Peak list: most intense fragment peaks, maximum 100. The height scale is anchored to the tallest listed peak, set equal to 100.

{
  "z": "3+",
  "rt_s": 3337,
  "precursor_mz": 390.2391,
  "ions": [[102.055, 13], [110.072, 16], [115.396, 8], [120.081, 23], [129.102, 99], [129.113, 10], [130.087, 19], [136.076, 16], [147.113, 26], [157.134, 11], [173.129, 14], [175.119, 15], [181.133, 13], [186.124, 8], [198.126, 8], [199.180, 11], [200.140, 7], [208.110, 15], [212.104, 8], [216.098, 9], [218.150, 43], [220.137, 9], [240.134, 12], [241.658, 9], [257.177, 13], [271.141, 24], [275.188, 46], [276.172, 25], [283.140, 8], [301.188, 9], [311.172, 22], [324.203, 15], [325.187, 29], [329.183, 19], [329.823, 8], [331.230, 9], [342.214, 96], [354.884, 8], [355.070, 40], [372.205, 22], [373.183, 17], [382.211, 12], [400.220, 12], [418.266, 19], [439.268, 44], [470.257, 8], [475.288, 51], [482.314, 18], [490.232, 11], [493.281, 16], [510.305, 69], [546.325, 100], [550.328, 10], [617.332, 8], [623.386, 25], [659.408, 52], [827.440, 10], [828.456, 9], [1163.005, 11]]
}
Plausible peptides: {"KVNPAIAGSLAK": "secure, 99%"}
Mods: none | Theoretical neutral mass: 1167.6976 Da | Precursor error: -1.8 ppm | Intensity explained: 61% | From protein: Large ribosomal subunit protein uL30m (MRPL33, P20084) | Observed mass: 1167.695 Da
Annotated peaks: 546.325 [y6], 129.102 [y1-H2O], 342.214 [b3], 510.305 [b5], 659.408 [y7], 475.288 [y5], 439.268 [b4], 218.150 [y2], 325.187 [b3-NH3], 147.113 [y1], 623.386 [b6], 311.172 [VNP internal], 418.266 [y4], 130.087 [y1-NH3], 329.183 [IAGS internal], 493.281 [b5-NH3], 324.203 [b3-H2O], 382.211 [VNPA internal], 331.230 [y3], 220.137 [b4^2], 216.098 [AGS internal], 283.140 [NPA internal], 212.104 [NP internal], 200.140 [y2-H2O]

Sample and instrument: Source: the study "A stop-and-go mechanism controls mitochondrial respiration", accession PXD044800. The sample under study is from Saccharomyces cerevisiae. Sample details: material: mitochondria. Proteins were digested with trypsin. The instrument used was Orbitrap Exploris 480.